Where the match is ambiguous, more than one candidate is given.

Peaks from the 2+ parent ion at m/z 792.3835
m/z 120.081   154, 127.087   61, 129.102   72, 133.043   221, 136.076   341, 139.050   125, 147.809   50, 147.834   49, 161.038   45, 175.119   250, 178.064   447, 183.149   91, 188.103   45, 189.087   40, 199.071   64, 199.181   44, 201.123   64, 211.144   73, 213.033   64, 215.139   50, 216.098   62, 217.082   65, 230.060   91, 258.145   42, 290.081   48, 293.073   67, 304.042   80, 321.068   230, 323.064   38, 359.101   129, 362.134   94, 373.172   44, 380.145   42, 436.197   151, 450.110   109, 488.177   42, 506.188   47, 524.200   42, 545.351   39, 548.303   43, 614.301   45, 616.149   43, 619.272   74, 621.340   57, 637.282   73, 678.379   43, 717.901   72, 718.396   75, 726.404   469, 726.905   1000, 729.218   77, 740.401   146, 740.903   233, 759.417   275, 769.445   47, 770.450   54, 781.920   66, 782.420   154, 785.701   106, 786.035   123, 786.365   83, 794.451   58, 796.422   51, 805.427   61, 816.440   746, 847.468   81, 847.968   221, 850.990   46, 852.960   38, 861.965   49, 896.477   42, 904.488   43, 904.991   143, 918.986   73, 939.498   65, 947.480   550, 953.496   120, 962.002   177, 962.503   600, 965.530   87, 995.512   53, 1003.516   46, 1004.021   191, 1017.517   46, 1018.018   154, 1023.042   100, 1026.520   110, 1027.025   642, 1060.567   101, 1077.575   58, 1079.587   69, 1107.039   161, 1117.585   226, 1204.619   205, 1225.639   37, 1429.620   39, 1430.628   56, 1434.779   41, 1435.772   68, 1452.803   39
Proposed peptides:
  DTYSGLMGPLITC[Carbamidomethyl]R, probability 0.99
Elemental formula: C67H110N18O22S2
Theoretical neutral mass: 1582.7483 Da
Error: +2.6 ppm
Backbone bonds with an ion: 9 of 13
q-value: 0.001
Protein match: Ferroxidase HEPHL1 (HEPHL1, Q6MZM0)
Location: 895-908
Assigned peaks: y7 (816.440), y8 (947.480), imm Y (136.076), y6 (759.417), y1 (175.119), y10 (1117.585), imm C(cam) (133.043), y11 (1204.619), y3 (436.197), y9 (1060.567), b3-H2O (362.134), b6-H2O (619.272), b6 (637.282), b2 (217.082), b2-H2O (199.071), b5-H2O (506.188), b5 (524.200), int(SGL) (258.145), b3 (380.145), a2 (189.087)

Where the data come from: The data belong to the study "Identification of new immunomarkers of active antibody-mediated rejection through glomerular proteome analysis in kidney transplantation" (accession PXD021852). Material from Homo sapiens was analysed. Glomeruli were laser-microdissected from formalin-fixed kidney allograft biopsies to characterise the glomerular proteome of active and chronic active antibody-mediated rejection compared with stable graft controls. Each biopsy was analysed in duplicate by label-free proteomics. Recorded for this sample: material: laser-microdissected glomeruli from FFPE kidney allograft biopsy. The digestion used trypsin. Instrument for these spectra: Orbitrap Fusion Lumos.